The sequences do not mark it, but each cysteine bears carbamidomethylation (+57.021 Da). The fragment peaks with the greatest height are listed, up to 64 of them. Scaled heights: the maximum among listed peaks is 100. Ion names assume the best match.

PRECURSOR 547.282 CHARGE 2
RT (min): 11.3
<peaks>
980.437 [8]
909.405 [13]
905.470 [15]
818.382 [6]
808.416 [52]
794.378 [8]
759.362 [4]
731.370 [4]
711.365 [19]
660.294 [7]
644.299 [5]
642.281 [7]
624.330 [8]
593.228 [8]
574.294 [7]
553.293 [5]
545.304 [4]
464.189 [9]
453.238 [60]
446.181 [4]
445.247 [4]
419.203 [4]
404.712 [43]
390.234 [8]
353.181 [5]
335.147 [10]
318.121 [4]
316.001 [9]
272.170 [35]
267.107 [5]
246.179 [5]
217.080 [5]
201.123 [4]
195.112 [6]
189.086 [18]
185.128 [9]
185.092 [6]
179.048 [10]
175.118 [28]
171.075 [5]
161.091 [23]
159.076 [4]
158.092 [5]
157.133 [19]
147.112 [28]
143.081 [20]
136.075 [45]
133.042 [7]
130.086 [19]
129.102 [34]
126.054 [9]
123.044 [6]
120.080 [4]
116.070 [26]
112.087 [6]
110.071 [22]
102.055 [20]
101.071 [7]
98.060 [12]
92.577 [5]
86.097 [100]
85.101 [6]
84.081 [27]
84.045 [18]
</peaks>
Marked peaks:
147.112  y1
246.179  y2
390.234  y4
553.293  y5
624.330  y6
711.365  y7
808.416  y8
404.712  y8 2+
905.470  y9
453.238  y9 2+
189.086  b2
129.102  y1-H2O
130.086  y1-NH3
171.075  b2-H2O
161.091  a2
353.181  internal PPSA
84.081  K-NH3 immonium
136.075  Y immonium
Peptide matches:
- STPPSAYGSVK (prob. 0.99)
PTMs: none | Chemical formula: C48H76N12O17 | Calculated monoisotopic mass: 1092.5451 Da | Intensity explained: 44% | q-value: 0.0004 | Observed mass: 1092.549 Da | Cleavage: one end was not made by the enzyme

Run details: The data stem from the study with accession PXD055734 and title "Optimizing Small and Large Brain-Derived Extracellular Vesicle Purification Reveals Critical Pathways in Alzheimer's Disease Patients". In terms of species, the sample is from Homo sapiens. The proteins were cleaved with trypsin. Mass spectrometer Q Exactive, fragmentation HCD.